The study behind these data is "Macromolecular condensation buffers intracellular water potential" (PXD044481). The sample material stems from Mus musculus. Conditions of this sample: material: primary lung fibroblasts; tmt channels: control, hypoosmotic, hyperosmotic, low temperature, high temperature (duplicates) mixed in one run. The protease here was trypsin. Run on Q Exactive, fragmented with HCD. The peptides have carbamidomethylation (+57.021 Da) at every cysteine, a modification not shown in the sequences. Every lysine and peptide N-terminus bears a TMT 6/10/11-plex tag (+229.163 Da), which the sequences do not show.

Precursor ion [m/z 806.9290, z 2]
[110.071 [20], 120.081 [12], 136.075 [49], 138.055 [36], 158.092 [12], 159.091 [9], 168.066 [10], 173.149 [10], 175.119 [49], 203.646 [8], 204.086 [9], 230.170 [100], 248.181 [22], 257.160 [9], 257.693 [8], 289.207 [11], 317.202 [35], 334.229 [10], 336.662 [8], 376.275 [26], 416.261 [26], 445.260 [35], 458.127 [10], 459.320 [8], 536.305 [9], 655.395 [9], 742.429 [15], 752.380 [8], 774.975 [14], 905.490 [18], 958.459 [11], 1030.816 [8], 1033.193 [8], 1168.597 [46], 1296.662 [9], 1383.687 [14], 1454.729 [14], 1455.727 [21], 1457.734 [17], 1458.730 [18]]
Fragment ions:
  175.119 y(1)
  416.261 y(4)
  958.459 y(8)
  1168.597 y(10)
  1296.662 y(11)
  317.202 b(1)
  445.260 b(2)
  655.395 b(4)
  742.429 b(5)
  905.490 b(6)
  158.092 y(1)-NH3
  257.160 y(2)-NH3
  289.207 a(1)
  136.075 immonium Y
  230.170 cleaved tag
Proposed sequence: SQPLSYYEAAVR
Certainty: near certain, 99%
PTMs: only the fixed ones
Elemental formula: C70[13C]4H114N17[15N]O22
Theoretical neutral mass: 1611.8460 Da
Mass error: -1.6 ppm
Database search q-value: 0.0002
Source protein: Pseudouridylate synthase RPUSD2 (Rpusd2, Q149F1)
Position in protein: 185-196
Protein's organism: Mus musculus
Neutral mass: 1611.843 Da
Stretches of unproven order: P3-L4, Y7-E8, A9-V11